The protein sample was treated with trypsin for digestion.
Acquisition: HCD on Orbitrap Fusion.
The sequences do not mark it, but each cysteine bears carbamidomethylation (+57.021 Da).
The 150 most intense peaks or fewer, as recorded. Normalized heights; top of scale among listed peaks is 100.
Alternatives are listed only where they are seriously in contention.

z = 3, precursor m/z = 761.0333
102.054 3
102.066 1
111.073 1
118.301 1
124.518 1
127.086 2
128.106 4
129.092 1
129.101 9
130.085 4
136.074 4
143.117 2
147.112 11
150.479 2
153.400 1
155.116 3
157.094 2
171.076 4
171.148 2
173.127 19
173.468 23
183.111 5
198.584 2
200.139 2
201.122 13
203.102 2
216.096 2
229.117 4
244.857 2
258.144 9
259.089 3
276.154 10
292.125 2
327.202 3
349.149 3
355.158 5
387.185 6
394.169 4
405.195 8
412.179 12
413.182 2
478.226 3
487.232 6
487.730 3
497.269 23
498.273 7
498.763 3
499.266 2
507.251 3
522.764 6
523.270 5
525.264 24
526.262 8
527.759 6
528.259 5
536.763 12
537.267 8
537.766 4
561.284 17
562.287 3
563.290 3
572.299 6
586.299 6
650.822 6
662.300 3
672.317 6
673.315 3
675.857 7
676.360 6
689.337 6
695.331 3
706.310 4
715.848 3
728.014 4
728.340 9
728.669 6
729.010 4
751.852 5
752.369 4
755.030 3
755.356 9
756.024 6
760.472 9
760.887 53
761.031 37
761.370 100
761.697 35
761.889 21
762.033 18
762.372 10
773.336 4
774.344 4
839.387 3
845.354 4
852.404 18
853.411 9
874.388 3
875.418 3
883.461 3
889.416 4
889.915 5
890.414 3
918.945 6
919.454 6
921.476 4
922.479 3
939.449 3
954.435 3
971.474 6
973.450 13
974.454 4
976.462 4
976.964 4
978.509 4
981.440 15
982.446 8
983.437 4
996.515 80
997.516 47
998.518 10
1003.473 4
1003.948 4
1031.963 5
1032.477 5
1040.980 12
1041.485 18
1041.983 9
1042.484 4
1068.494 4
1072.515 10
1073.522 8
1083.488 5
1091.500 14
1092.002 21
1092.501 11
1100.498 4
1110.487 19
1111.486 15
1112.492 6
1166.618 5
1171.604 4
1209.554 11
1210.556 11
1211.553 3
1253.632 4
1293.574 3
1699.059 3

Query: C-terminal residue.
Lysine, written K.

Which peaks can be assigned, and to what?
- y1 +K, 147.11
- y2 +E, 276.15
- y3 +E, 405.20
- y3^2, 203.10
- y5 +GV, 561.28
- y6 +Q, 689.34
- y7 +Y, 852.40
- y8 +E, 981.44
- y9 +E, 1110.49
- y10 +V, 1209.55
- y15^2, 918.95
- y16^2 +D, 976.46
- y17^2 +E, 1040.98
- y18^2 +T, 1091.50
- b2 +VT, 201.12
- b7, 845.35
- b8 +K, 973.45
- b8^2, 487.23
- b9 +V, 1072.52
- b9^2, 536.76
- b10 +V, 1171.60
- b10^2, 586.30
- b11^2 +E, 650.82
- b15^2, 889.42
- b17^2 +VE, 1003.47
- y1-18, 129.10
- y1-17, 130.09
- y2-18, 258.14
- y3-18, 387.19
- y6-17, 672.32
- y17-18^2, 1031.96
- y17-17^2, 1032.48
- b2-18, 183.11
- b8-18^2, 478.23
- b9-18^2, 527.76
- a2, 173.13
- precursor-18^3, 755.03
- precursor-17^3, 755.36
- precursor^3, 761.03
- int(GV), 157.09
- int(VE), 229.12
- int(EE), 259.09
- int(YQ), 292.13
- int(YQG), 349.15
- imm. E, 102.05
- imm. Y, 136.07
- b8^2+i, 487.73
- b9-18^2+i, 528.26
- b9^2+i, 537.27
- b9^2+2i, 537.77
- y5+i, 562.29
- y6-17+i, 673.32
- y7+i, 853.41
- b15^2+i, 889.92
- b15^2+2i, 890.41
- y15^2+i, 919.45
- b8+i, 974.45
- y16^2+i, 976.96
- y8+i, 982.45
- y17^2+i, 1041.49
- y17^2+2i, 1041.98
- y17^2+3i, 1042.48
- b9+i, 1073.52
- y18^2+i, 1092.00
- y18^2+2i, 1092.50
- y9+i, 1111.49
- y9+2i, 1112.49
- y10+i, 1210.56
- y10+2i, 1211.55

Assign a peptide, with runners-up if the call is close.
VTEDERDKVVEEYQGVEEK
Assignment confidence: 0.99

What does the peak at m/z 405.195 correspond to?
Ion: y3. m/z: 405.195. Corresponds to the last 3 residues (EEK), charge 1+.

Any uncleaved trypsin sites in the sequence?
2, C-terminal to R6 and K8.

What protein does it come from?
Serine beta-lactamase mitochondrial isoform X1 (ROHU_021114, A0A498MZD1), residues 52 to 70.

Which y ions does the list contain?
y1, y2, y3, y5, y6, y7, y8, y9, y10, y15, y16, y17 and y18.